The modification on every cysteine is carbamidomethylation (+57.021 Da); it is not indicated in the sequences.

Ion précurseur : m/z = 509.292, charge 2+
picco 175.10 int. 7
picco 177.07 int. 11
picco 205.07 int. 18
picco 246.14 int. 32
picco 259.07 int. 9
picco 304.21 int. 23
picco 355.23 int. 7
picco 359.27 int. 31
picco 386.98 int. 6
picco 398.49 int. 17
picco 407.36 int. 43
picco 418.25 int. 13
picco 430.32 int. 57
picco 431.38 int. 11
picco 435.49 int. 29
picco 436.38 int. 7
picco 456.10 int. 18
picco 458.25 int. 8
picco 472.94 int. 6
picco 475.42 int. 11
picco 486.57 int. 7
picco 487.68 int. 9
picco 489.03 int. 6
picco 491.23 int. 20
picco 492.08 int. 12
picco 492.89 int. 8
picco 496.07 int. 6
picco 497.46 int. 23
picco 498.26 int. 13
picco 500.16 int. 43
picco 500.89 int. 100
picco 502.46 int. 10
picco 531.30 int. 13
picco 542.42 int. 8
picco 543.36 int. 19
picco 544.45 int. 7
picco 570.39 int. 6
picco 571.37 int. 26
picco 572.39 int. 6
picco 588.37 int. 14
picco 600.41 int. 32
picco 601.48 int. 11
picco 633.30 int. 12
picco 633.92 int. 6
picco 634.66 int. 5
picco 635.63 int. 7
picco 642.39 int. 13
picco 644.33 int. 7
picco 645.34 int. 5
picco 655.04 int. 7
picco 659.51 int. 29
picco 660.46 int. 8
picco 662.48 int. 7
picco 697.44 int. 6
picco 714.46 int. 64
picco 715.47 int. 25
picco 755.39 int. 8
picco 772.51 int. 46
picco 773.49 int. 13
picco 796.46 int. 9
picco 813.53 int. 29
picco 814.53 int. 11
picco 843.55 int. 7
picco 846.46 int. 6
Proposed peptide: GFVNGLAIAR, secure, 99%
Elemental formula: C46H76N14O12
Calculated monoisotopic mass: 1016.5767 Da
Share of listed intensity explained: 63%
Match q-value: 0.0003
Observed mass: 1016.569 Da
Residues the ladder does not order: G1-F2
Peaks accounted for:
175.10 → y1
246.14 → y2
359.27 → y3
430.32 → y4
543.36 → y5
600.41 → y6
714.46 → y7
813.53 → y8
407.36 → y8²⁺
205.07 → b2
304.21 → b3
418.25 → b4
588.37 → b6
659.51 → b7
772.51 → b8
843.55 → b9
697.44 → y7-NH3
796.46 → y8-NH3
458.25 → b5-NH3
570.39 → b6-H2O
571.37 → b6-NH3
642.39 → b7-NH3
755.39 → b8-NH3
177.07 → a2
500.16 → precursor-H2O²⁺
431.38 → y4 iso1
544.45 → y5 iso1
572.39 → b6-NH3 iso1
601.48 → y6 iso1
660.46 → b7 iso1
715.47 → y7 iso1
773.49 → b8 iso1
814.53 → y8 iso1

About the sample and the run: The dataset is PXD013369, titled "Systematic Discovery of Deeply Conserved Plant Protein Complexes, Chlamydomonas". Sample source (organism): Chlamydomonas reinhardtii. Digestion of the proteins employed trypsin. Fragment m/z values are accurate only to about 0.5.